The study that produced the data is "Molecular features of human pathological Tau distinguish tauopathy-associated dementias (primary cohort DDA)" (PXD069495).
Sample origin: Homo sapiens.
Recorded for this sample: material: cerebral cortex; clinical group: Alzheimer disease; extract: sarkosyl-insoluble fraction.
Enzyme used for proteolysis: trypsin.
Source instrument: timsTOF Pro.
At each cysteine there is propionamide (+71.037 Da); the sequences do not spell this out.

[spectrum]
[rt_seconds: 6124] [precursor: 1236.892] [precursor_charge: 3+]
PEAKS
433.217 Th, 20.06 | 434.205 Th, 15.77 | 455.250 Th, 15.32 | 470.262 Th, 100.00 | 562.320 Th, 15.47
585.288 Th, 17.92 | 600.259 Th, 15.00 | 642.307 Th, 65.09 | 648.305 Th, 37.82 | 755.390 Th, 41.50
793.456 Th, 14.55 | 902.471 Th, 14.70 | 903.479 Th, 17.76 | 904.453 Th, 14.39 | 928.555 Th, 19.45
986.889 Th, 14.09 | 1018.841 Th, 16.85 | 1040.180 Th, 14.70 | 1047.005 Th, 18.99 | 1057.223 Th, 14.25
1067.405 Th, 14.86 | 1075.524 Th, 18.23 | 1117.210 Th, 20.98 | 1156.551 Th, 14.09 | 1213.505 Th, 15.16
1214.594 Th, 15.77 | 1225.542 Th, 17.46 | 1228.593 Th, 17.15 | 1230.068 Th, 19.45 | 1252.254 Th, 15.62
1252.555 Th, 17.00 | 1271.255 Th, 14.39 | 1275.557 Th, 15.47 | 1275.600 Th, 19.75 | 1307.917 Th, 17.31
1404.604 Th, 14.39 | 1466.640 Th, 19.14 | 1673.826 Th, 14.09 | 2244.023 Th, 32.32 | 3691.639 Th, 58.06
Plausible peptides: {"NYGVVDPDDLYDVYCYAEDLNGELFLGDPPEK": "90%"}
Calculated monoisotopic mass: 3707.6501 Da
Bonds covered: 8 of 31
Source protein: Brevican core protein (BCAN, Q96GW7)
Taxon: Homo sapiens
Measured neutral mass: 3707.654 Da
Order not fixed by the main ion series: N1-V4, V5-D6, P7-V13, Y14-L24, P29-K32
Labelled peaks: 434.205 (b4), 470.262 (y4), 585.288 (y5), 642.307 (y6), 648.305 (b6), 755.390 (y7), 902.471 (y8), 2244.023 (y19)